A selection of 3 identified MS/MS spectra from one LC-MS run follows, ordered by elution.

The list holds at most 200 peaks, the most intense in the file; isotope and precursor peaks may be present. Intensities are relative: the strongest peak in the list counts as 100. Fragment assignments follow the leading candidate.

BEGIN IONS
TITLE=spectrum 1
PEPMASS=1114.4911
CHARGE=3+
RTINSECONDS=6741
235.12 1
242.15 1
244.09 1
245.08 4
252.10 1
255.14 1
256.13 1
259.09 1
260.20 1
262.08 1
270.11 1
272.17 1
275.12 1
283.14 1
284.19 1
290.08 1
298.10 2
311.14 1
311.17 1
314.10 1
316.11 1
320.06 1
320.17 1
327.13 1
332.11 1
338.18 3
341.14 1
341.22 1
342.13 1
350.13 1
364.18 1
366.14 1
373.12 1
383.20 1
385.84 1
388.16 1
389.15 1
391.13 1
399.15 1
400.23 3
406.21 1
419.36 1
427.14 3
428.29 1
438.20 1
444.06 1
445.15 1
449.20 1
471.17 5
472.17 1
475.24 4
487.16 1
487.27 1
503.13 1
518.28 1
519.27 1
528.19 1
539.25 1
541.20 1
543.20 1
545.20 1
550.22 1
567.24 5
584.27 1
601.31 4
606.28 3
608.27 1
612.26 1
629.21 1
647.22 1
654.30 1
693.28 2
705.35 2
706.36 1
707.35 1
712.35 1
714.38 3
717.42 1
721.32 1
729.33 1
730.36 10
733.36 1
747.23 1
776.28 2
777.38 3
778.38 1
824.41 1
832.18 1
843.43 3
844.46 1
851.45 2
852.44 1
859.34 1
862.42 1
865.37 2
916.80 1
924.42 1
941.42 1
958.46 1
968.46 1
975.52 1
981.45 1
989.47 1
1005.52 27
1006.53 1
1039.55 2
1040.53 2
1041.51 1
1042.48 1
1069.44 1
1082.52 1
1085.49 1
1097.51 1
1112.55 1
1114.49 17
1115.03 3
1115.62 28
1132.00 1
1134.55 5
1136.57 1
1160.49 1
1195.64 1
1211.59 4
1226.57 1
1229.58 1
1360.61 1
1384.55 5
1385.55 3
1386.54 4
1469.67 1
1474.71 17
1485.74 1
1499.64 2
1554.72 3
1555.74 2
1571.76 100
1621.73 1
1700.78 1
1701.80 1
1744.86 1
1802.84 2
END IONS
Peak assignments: 400.23 [y3 +PQR], 487.27 [y4 +S], 601.31 [y5 +N], 714.38 [y6 +I], 851.45 [y7 +H], 1005.52 [y9 +PG], 1134.55 [y10 +E], 1474.71 [y13 +PNE], 1571.76 [y14 +P], 1700.78 [y15 +E], 1132.00 [y20++], 245.08 [b2 +ED], 316.11 [b3 +A], 445.15 [b4 +E], 647.22 [b6 +SD], 383.20 [y3-NH3], 584.27 [y5-NH3], 1360.61 [y12-NH3], 729.33 [y13-NH3++], 1554.72 [y14-NH3], 777.38 [y14-H2O++], 298.10 [b3-H2O], 427.14 [b4-H2O], 629.21 [b6-H2O], 776.28 [b7-H2O], 244.09 [internal-NE], 259.09 [internal-EE], 262.08 [internal-C(cam)E-CO], 290.08 [internal-C(cam)E], 314.10 [internal-ESD-H2O], 332.11 [internal-ESD], 341.14 [internal-PNE], 350.13 [internal-SDF], 373.12 [internal-C(cam)ET-H2O], 389.15 [internal-VC(cam)E], 391.13 [internal-C(cam)ET], 438.20 [internal-EPPN], 449.20 [internal-SDFV], 567.24 [internal-PPNEE], 1006.53 [y9 isotope]
Peptide call: EDAESDFVSVC(cam)ETATEPPNEEPGHINSPQR
Confidence in the match: probable, 90%
Chemical formula: C138H209N39O56S; Share of listed intensity explained: 54%; Source protein: Eukaryotic translation initiation factor 3 subunit D (A0A5K4F2J9); Observed mass: 3340.451 Da

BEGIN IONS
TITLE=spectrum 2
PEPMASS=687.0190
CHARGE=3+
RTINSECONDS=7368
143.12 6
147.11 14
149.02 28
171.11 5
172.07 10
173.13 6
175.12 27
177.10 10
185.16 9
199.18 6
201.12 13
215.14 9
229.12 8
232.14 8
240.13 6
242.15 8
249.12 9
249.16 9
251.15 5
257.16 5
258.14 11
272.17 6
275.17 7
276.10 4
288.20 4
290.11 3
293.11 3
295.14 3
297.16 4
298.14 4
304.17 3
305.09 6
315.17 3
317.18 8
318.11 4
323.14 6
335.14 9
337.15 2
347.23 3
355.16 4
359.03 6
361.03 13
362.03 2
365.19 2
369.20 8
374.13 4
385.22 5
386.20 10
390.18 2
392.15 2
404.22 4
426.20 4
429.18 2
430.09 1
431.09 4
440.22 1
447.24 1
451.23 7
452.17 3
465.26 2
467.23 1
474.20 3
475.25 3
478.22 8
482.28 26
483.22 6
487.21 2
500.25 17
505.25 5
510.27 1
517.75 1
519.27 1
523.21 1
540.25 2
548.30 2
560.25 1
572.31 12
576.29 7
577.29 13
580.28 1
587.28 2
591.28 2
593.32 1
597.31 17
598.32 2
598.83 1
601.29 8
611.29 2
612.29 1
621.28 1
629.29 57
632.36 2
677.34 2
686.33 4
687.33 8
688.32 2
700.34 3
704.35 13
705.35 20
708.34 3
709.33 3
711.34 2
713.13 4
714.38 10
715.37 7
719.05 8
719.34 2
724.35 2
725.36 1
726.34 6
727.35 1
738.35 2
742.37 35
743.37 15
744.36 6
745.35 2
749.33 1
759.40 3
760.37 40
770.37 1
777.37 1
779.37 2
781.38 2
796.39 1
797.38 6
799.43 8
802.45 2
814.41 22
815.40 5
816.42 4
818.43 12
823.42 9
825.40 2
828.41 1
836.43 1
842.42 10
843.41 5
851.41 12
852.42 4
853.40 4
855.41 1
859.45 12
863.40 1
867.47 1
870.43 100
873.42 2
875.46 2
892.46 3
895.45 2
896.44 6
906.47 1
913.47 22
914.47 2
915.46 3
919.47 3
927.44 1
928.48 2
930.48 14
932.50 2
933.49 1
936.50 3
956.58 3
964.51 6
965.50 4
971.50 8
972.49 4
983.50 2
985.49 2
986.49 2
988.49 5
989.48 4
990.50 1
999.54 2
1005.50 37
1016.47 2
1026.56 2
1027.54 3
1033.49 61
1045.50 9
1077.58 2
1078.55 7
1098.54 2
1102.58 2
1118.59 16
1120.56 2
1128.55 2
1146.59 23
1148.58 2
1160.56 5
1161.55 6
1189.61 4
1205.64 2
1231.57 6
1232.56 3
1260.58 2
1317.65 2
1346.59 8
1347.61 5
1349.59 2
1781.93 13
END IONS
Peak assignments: 147.11 [y1 +K], 275.17 [y2 +Q], 404.22 [y3 +E], 475.25 [y4 +A], 572.31 [y5 +P], 315.17 [y6++ +G], 814.41 [y8 +AN], 913.47 [y9 +V], 1026.56 [y10 +I], 1189.61 [y11 +Y], 895.45 [y16++], 385.22 [b3 +RLD], 500.25 [b4 +D], 629.29 [b5 +E], 742.37 [b6 +L], 870.43 [b7 +Q], 1033.49 [b8 +Y], 1146.59 [b9 +I], 257.16 [y2-H2O], 258.14 [y2-NH3], 386.20 [y3-H2O], 726.34 [y7-NH3], 796.39 [y8-H2O], 797.38 [y8-NH3], 896.44 [y9-NH3], 483.22 [b4-NH3], 611.29 [b5-H2O], 724.35 [b6-H2O], 853.40 [b7-NH3], 1016.47 [b8-NH3], 601.29 [a5], 714.38 [a6], 1005.50 [a8], 1118.59 [a9], 298.14 [internal-PAE], 355.16 [internal-GPAE], 426.20 [internal-PAEQ], 725.36 [b6-H2O isotope], 815.40 [y8 isotope], 914.47 [y9 isotope]
Peptide call: RLDDELQYIVANGPAEQK
Confidence in the match: secure, 99%
Chemical formula: C89H143N25O31; Share of listed intensity explained: 40%; Observed mass: 2058.035 Da
Further peaks fit a co-eluting peptide: NGYGFVEFDNEKDADDAVYDLHGR, charge 4, m/z 687.30; its peaks: 172.07 [b2], 175.12 [y1], 232.14 [y2], 335.14 [b3], 369.20 [y3], 482.28 [y4], 597.31 [y5], 760.37 [y6], 930.48 [y8], 1045.50 [y9], 1231.57 [y11], 1346.59 [y12]

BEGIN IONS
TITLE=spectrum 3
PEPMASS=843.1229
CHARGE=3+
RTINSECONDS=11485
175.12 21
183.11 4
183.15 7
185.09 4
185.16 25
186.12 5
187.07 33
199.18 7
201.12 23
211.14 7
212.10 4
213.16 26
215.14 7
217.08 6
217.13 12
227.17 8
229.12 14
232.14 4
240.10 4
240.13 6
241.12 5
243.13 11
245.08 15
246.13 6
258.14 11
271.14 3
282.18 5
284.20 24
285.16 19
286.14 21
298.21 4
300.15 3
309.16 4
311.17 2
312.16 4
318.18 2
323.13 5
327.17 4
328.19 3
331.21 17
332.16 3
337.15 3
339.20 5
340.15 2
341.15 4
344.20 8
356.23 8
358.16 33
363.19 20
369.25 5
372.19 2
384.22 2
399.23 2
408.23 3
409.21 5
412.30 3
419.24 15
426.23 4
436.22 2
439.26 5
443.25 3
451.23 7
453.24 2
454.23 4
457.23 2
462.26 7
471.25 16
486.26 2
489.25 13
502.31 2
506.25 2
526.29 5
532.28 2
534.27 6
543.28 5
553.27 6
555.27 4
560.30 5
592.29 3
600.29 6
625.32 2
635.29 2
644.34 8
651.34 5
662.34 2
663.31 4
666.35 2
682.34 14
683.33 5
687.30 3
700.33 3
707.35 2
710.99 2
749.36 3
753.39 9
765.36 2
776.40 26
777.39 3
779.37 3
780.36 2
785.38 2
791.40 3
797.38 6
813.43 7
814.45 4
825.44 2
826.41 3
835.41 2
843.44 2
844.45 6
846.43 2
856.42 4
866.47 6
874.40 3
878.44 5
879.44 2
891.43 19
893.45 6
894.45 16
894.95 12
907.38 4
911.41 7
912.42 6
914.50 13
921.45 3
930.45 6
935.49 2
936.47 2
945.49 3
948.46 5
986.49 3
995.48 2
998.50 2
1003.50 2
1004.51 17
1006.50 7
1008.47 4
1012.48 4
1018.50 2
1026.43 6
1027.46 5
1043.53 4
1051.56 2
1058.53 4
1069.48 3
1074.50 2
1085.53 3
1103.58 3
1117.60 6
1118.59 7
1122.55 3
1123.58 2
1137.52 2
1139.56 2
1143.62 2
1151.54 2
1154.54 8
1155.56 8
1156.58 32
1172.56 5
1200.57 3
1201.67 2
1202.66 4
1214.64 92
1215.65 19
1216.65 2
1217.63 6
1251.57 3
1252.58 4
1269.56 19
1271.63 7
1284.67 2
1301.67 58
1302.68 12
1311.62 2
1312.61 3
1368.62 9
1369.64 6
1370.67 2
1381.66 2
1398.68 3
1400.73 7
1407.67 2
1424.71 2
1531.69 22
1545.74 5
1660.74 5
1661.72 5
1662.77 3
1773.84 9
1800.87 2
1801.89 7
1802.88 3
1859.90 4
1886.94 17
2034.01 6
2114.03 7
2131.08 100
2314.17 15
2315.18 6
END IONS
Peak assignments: 175.12 [y1 +R], 232.14 [y2 +G], 331.21 [y3 +V], 543.28 [y5 +PD], 662.34 [y12++], 1424.71 [y13 +T], 894.45 [y16++ +YSI], 1886.94 [y17 +V], 2034.01 [y18 +F], 2131.08 [y19 +P], 213.16 [b2 +LV], 284.20 [b3 +A], 856.42 [y8-NH3], 1407.67 [y13-NH3], 935.49 [y17-NH3++], 2114.03 [y19-NH3], 185.16 [a2], 282.18 [internal-ALP], 312.16 [internal-PDV], 344.20 [internal-PFV]
Peptide call: LVALPFVYSITSSYLSSRPDVGR
Confidence in the match: probable, 90%
Chemical formula: C116H183N29O34; Share of listed intensity explained: 19%; Source protein: Lamin B receptor (ERG24) (A0A3Q0KKM9); Observed mass: 2526.347 Da
Further peaks fit a co-eluting peptide: DAVIDELLEYVDKDNDGYVSEK, charge 3, m/z 843.73; its peaks: 187.07 [b2], 286.14 [b3], 363.19 [y3], 399.23 [b4], 462.26 [y4], 625.32 [y5], 682.34 [y6], 911.41 [y8], 998.50 [b9], 1026.43 [y9], 1269.56 [y11], 1368.62 [y12], 1531.69 [y13], 1660.74 [y14]

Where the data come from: The sample was prepared from Schistosoma mansoni. Recorded for this sample: material: male posterior third (back end); time: adult, 45 days after mouse infection; sex: male. Proteolytic enzyme: trypsin.